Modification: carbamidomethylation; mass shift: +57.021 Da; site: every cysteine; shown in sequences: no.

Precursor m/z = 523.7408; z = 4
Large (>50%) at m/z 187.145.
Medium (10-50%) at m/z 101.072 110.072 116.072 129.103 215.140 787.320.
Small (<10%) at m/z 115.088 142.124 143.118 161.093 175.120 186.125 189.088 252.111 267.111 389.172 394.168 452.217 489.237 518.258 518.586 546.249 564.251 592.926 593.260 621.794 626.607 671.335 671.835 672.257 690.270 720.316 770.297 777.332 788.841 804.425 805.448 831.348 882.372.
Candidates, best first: {"TLTSGGHAEHEGKPYCNHP": "90%"}
Monoisotopic mass: 2090.9228 Da | Precursor error: +5.4 ppm | Protein match: Cysteine-rich protein 1 (CRIP1, P50238) | Residues: 37-55 | Species: Homo sapiens | Neutral mass: 2090.934 Da | Residues whose order the peaks leave open: T1-L2, S4-K13, Y15-H18
Assigned peaks: immonium H 110.072, y1 116.072, int(TS-CO) 161.093, int(GK) 186.125, a2 187.145, int(TS) 189.088, b2 215.140, int(NH) 252.111, int(EH) 267.111, y6 2+ 394.168, y16 3+ 592.926, y16 3+ 13C 593.260, y17 3+ 626.607, int(PYCNH) 672.257, y5 690.270, y6-NH3 770.297, y6 787.320

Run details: Material from Homo sapiens was analysed. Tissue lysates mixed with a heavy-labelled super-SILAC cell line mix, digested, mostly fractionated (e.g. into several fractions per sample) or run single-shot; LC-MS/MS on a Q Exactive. Conditions of this sample: material: cell line. Acquired with HCD fragmentation.